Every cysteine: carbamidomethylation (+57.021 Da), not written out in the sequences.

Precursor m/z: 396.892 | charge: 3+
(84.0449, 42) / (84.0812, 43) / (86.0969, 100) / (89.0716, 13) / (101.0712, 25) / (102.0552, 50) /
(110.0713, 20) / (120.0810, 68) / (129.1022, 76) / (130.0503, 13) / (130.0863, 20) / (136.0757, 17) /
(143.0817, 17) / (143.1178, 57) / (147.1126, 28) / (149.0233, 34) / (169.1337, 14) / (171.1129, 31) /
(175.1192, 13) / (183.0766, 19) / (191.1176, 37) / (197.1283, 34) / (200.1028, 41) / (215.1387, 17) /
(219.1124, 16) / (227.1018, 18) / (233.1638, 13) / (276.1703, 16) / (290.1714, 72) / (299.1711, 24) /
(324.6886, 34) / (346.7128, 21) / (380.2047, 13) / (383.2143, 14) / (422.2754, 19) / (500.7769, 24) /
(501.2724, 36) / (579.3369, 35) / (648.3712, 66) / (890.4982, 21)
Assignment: VAQLEPEFKK
Est. probability: 0.99
Alternatives: none in contention
PTMs: none; Calculated monoisotopic mass: 1187.6550 Da; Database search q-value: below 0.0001; Source protein: Thioredoxin domain-containing protein (NEMVEDRAFT_v1g234225, A7RMT9); Position in protein: 51-60; Neutral mass: 1187.654 Da; Residues whose order the peaks leave open: V1-A2, L4-E5, P6-E7, F8-K9
Marked peaks:
m/z 147.11: y(1)
m/z 422.28: y(3)
m/z 648.37: y(5)
m/z 324.69: y(5)^2
m/z 890.50: y(7)
m/z 171.11: b(2)
m/z 299.17: b(3)
m/z 129.10: y(1)-H2O
m/z 130.09: y(1)-NH3
m/z 380.20: y(6)-H2O^2
m/z 500.78: y(8)-H2O^2
m/z 501.27: y(8)-NH3^2
m/z 143.12: a(2)
m/z 200.10: internal-AQ
m/z 227.10: internal-EP
m/z 276.17: internal-FK
m/z 84.04: imm E-H2O
m/z 84.08: imm K-NH3
m/z 86.10: imm L/I
m/z 101.07: imm Q
m/z 102.06: imm E
m/z 120.08: imm F

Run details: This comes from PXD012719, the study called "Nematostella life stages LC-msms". This sample is of Nematostella vectensis origin. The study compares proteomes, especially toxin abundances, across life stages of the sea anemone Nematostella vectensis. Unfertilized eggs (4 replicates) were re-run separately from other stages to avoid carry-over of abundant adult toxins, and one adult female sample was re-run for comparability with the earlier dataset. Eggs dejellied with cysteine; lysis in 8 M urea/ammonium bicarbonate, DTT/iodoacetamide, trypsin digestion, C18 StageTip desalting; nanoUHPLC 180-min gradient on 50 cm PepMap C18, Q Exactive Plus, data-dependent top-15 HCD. Digestion was done with trypsin. Fragment ions were generated by HCD.